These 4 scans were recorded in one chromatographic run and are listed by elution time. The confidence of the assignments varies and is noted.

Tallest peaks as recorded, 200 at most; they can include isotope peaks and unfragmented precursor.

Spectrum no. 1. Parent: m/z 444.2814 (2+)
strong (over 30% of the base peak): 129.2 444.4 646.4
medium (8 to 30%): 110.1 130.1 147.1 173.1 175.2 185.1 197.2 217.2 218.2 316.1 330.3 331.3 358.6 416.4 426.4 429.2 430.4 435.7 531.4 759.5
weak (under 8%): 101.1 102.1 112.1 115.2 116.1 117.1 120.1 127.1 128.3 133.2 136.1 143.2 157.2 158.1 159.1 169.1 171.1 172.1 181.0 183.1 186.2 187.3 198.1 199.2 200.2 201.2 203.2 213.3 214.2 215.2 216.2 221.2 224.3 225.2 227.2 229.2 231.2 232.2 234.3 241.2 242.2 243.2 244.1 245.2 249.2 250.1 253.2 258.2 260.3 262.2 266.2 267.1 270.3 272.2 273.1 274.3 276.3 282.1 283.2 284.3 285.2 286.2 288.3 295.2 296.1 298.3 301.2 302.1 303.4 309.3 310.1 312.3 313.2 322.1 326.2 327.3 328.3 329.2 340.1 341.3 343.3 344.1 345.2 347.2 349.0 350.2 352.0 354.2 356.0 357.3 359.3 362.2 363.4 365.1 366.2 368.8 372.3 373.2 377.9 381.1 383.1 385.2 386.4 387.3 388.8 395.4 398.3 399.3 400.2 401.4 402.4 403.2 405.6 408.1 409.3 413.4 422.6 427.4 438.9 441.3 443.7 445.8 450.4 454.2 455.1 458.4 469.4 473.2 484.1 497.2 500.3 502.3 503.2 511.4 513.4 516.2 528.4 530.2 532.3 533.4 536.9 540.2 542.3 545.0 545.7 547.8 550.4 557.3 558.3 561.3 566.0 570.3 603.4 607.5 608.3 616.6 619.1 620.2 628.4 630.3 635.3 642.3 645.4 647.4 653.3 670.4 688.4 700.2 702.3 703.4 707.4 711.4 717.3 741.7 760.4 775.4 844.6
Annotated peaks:
147.1	y1
218.2	y2
331.3	y3
430.4	y4
646.4	y6
759.5	y7
242.2	b2
343.3	b3
458.4	b4
557.3	b5
670.4	b6
129.2	y1-H2O
200.2	y2-H2O
201.2	y2-NH3
313.2	y3-H2O
441.3	b4-NH3
101.1	a1
435.7	precursor-H2O++
558.3	b5 M+1
647.4	y6 M+1
760.4	y7 M+1
Sequence: KITDVLAK, 0.85
Share of listed intensity explained: 24%
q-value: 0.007
Source protein: Protein CMSS1 (CMSS1, Q9BQ75)
Protein positions: 77-84
Species: Homo sapiens
Residues whose order the peaks leave open: none

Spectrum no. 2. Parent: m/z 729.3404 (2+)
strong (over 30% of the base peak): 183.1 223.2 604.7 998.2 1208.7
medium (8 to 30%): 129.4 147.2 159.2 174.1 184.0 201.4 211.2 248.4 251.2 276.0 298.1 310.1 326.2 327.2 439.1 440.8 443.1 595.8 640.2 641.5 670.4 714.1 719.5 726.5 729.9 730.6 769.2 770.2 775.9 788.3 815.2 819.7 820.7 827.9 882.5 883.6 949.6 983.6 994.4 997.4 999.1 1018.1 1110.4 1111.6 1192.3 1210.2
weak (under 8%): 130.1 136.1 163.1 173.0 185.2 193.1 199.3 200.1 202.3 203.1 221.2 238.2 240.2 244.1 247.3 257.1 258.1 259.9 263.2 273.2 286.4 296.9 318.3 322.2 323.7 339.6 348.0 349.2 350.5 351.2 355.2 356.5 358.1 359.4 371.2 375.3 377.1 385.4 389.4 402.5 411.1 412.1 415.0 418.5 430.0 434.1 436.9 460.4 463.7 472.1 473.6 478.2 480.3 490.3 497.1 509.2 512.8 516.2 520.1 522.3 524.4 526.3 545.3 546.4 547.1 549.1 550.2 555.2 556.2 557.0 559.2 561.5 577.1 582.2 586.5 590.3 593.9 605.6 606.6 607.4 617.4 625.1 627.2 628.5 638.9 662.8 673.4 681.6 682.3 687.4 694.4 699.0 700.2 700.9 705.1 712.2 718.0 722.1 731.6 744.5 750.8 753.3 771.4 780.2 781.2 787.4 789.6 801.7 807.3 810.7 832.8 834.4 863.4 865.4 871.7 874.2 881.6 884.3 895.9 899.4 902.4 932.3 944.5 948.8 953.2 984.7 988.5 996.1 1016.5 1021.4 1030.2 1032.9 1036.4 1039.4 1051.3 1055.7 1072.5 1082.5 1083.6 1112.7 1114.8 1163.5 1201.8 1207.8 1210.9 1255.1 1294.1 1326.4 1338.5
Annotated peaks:
147.2	y1
310.1	y2
439.1	y3
526.3	y4
640.2	y6
769.2	y7
882.5	y8
997.4	y9
1110.4	y10
604.7	y11++
251.2	b2
443.1	b4-H2O
223.2	a2
136.1	Imm-Y
Sequence: SYPLDLEGGSEYK, 0.95
Share of listed intensity explained: 19%
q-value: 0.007
Source protein: tRNA (cytidine(32)/guanosine(34)-2'-O)-methyltransferase (FTSJ1, Q9UET6)
Protein positions: 249-261
Species: Homo sapiens
Residues whose order the peaks leave open: S1-Y2

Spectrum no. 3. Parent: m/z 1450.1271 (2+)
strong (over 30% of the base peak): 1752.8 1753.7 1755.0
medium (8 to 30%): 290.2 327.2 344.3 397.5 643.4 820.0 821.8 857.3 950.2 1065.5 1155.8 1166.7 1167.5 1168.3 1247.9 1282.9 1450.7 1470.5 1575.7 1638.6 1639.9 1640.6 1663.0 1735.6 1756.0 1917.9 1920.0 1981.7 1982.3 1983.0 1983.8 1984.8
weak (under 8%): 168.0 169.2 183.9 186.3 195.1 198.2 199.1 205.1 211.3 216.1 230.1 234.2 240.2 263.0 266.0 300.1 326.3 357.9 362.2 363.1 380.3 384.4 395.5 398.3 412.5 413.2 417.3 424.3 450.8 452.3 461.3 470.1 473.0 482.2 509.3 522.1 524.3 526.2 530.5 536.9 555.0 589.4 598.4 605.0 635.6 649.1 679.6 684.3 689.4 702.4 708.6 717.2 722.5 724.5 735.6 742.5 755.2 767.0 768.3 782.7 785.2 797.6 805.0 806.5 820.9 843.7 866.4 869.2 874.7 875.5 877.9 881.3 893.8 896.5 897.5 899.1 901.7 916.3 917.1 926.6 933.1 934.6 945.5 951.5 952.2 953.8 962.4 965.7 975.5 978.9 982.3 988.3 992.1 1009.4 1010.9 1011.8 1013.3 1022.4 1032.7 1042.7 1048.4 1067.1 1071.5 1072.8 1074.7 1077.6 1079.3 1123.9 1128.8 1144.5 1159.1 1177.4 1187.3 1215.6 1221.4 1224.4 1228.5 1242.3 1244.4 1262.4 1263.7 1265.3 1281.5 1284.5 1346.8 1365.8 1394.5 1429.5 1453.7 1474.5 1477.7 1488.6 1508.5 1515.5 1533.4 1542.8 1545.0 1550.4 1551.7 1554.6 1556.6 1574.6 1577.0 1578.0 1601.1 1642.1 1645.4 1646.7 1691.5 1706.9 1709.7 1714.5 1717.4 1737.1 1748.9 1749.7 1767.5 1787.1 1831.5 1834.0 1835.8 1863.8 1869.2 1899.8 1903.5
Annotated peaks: -
Sequence: unknown

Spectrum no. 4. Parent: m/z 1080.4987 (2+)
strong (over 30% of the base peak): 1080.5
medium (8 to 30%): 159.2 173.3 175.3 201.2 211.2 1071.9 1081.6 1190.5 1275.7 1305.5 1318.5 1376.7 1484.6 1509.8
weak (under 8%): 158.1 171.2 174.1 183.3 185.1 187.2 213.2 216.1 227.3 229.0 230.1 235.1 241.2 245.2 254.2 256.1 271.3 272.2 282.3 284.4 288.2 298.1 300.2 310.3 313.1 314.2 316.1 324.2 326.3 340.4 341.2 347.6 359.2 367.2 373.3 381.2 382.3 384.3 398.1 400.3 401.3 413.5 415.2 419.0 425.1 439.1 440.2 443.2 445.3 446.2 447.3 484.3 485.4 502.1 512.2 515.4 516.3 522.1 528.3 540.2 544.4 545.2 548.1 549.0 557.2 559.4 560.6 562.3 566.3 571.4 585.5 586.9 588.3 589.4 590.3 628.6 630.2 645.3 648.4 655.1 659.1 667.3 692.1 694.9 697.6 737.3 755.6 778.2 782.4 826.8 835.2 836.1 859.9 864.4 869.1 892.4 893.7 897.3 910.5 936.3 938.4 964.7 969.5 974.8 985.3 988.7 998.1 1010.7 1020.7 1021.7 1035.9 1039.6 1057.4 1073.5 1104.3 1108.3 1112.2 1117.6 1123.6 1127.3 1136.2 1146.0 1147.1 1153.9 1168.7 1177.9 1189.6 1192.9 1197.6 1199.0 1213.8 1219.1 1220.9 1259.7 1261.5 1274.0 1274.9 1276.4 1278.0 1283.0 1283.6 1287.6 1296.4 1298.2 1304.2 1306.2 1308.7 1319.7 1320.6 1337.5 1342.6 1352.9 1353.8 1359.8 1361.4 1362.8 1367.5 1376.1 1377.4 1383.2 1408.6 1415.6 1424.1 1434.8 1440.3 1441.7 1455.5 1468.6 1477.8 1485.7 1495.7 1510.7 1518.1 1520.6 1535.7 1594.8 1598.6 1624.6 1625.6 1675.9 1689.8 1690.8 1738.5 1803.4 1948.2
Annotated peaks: -
Sequence: unidentified

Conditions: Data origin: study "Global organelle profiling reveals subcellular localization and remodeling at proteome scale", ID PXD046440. Organisms in this study: Homo sapiens and Human coronavirus OC43. The proteins underwent trypsin digestion. Fragmentation by HCD; spectra measured on Orbitrap Fusion Lumos. Fragments were measured at unit resolution, so match them within 0.5 m/z.